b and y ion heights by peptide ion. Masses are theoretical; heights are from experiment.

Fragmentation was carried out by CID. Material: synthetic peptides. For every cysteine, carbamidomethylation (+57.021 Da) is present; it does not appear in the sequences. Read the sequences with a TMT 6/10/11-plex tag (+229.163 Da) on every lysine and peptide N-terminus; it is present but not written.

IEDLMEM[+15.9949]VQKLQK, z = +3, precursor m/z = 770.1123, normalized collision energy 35
(343.254,14.8) (b1),(376.276,38.6) (y1)
(472.297,15.9) (b2),(487.842,19.3) (y4^2)
(504.334,29.5) (y2),(551.871,12.5) (y5^2)
(587.324,100.0) (b3),(601.405,17.0) (y6^2)
(617.418,30.7) (y3),(674.923,17.0) (y7^2)
(700.408,29.5) (b4),(739.444,10.2) (y8^2)
(804.965,5.7) (y9^2),(831.448,20.5) (b5)
(846.459,31.8) (b10^2),(861.507,88.6) (y10^2)
(903.001,27.3) (b11^2),(919.020,19.3) (y11^2)
(960.491,33.0) (b6),(967.031,33.0) (b12^2)
(974.676,19.3) (y4),(983.541,21.6) (y12^2)
(1102.735,9.1) (y5),(1107.526,5.7) (b7)
(1201.803,2.3) (y6),(1206.595,3.4) (b8)
(1334.653,2.3) (b9)

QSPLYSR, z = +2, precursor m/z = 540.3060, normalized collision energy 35
(175.119,27.0) (y1),(262.151,6.0) (y2)
(269.653,2.0) (y4^2),(358.229,54.0) (b1)
(425.214,11.0) (y3),(445.261,48.0) (b2)
(542.314,1.0) (b3),(635.351,45.0) (y5)
(655.398,100.0) (b4),(722.383,86.0) (y6)
(818.461,78.0) (b5),(905.493,52.0) (b6)

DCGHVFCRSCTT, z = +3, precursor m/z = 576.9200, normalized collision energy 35
(345.197,17.0) (b1),(350.158,100.0) (b4^2)
(399.692,24.0) (b5^2),(466.192,2.0) (y7^2)
(473.226,13.0) (b6^2),(505.228,16.0) (b2)
(515.726,4.0) (y8^2),(553.241,6.0) (b7^2)
(562.249,38.0) (b3),(584.255,2.0) (y9^2)
(624.277,6.0) (y5),(631.292,9.0) (b8^2)
(674.808,4.0) (b9^2),(692.781,13.0) (y11^2)
(699.308,30.0) (b4),(754.823,20.0) (b10^2)
(784.308,26.0) (y6),(798.377,3.0) (b5)
(805.347,14.0) (b11^2),(931.376,59.0) (y7)
(1030.444,18.0) (y8)

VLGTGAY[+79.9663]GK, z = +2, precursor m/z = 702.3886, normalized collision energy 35
(329.239,95.0) (b1),(376.276,15.0) (y1)
(402.696,3.0) (y5^2),(433.297,24.0) (y2)
(442.323,89.0) (b2),(453.220,1.0) (y6^2)
(499.344,46.0) (b3),(538.273,7.0) (y8^2)
(600.392,65.0) (b4),(657.413,23.0) (b5)
(676.327,23.0) (y3),(728.450,17.0) (b6)
(747.364,27.0) (y4),(804.385,93.0) (y5)
(905.433,46.0) (y6),(962.455,92.0) (y7)
(971.480,11.0) (b7),(1028.502,9.0) (b8)
(1075.539,100.0) (y8)

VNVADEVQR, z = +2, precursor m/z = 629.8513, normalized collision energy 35
(303.178,1.0) (y2),(329.239,13.0) (b1)
(402.246,25.0) (y3),(443.282,10.0) (b2)
(531.289,95.0) (y4),(542.350,12.0) (b3)
(613.387,11.0) (b4),(646.315,4.0) (y5)
(717.353,10.0) (y6),(728.414,100.0) (b5)
(816.421,6.0) (y7),(857.457,35.0) (b6)
(930.464,25.0) (y8),(956.525,16.0) (b7)
(1084.584,13.0) (b8)

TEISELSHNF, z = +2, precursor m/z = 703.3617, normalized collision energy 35
(280.129,4.0) (y2),(331.218,1.0) (b1)
(417.188,15.0) (y3),(460.260,6.0) (b2)
(504.220,11.0) (y4),(563.801,39.0) (b8^2)
(573.345,10.0) (b3),(617.304,9.0) (y5)
(620.822,100.0) (b9^2),(660.377,6.0) (b4)
(746.347,1.0) (y6),(789.419,26.0) (b5)
(833.379,3.0) (y7),(902.503,44.0) (b6)
(946.463,4.0) (y8),(989.535,59.0) (b7)
(1075.505,1.0) (y9),(1126.594,7.0) (b8)

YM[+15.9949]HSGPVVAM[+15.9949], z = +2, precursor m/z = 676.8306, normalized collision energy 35
(237.090,4.0) (y2),(336.159,5.0) (y3)
(393.234,1.0) (b1),(411.194,3.0) (b5^2)
(459.721,3.0) (b6^2),(509.255,53.0) (b7^2)
(532.280,4.0) (y5),(540.269,4.0) (b2)
(558.789,100.0) (b8^2),(589.301,4.0) (y6)
(594.308,99.0) (b9^2),(677.328,1.0) (b3)
(764.360,8.0) (b4),(813.392,1.0) (y8)
(821.381,9.0) (b5),(1017.503,17.0) (b7)
(1116.571,12.0) (b8),(1187.608,3.0) (b9)

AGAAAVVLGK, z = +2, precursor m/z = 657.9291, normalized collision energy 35
(301.207,16.0) (b1),(358.229,18.0) (b2)
(376.276,22.0) (y1),(429.266,45.0) (b3)
(433.297,96.0) (y2),(500.303,59.0) (b4)
(546.381,86.0) (y3),(571.340,99.0) (b5)
(645.450,100.0) (y4),(670.409,81.0) (b6)
(744.518,59.0) (y5),(769.477,87.0) (b7)
(815.555,51.0) (y6),(882.561,57.0) (b8)
(886.592,40.0) (y7),(939.582,15.0) (b9)
(957.629,16.0) (y8),(1014.651,37.0) (y9)

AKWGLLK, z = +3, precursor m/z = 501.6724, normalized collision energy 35
(188.642,5.0) (y1^2),(301.207,20.0) (b1)
(301.726,3.0) (y3^2),(329.736,48.0) (b2^2)
(330.236,12.0) (y4^2),(376.276,52.0) (y1)
(422.776,59.0) (b3^2),(451.287,89.0) (b4^2)
(489.360,80.0) (y2),(507.829,54.0) (b5^2)
(564.371,63.0) (b6^2),(602.444,100.0) (y3)
(658.465,8.0) (b2),(659.465,63.0) (y4)
(844.545,11.0) (b3),(845.545,50.0) (y5)
(901.566,1.0) (b4),(1014.650,4.0) (b5)
(1127.734,6.0) (b6)

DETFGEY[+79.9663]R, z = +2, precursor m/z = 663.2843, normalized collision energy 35
(345.197,31.0) (b1),(376.144,4.0) (y5^2)
(418.149,93.0) (y2),(474.240,18.0) (b2)
(491.189,4.0) (y7^2),(547.191,4.0) (y3)
(575.287,18.0) (b3),(604.213,17.0) (y4)
(722.356,23.0) (b4),(751.281,13.0) (y5)
(779.377,11.0) (b5),(852.329,21.0) (y6)
(908.420,100.0) (b6),(981.371,14.0) (y7)
(1151.450,15.0) (b7)

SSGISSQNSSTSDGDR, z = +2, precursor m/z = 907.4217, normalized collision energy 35
(317.202,4.0) (b1),(347.167,47.0) (y3)
(404.234,4.0) (b2),(461.256,11.0) (b3)
(462.194,3.0) (y4),(549.226,4.0) (y5)
(574.340,16.0) (b4),(650.274,5.0) (y6)
(661.372,11.0) (b5),(737.306,6.0) (y7)
(748.404,6.0) (b6),(749.324,1.0) (y15^2)
(824.338,7.0) (y8),(876.462,16.0) (b7)
(938.381,7.0) (y9),(990.505,11.0) (b8)
(1066.440,2.0) (y10),(1077.537,10.0) (b9)
(1153.472,12.0) (y11),(1164.569,5.0) (b10)
(1240.504,22.0) (y12),(1265.617,7.0) (b11)
(1352.649,5.0) (b12),(1353.588,4.0) (y13)
(1410.609,9.0) (y14),(1467.676,100.0) (b13)
(1497.641,11.0) (y15),(1524.698,1.0) (b14)
(1639.724,29.0) (b15)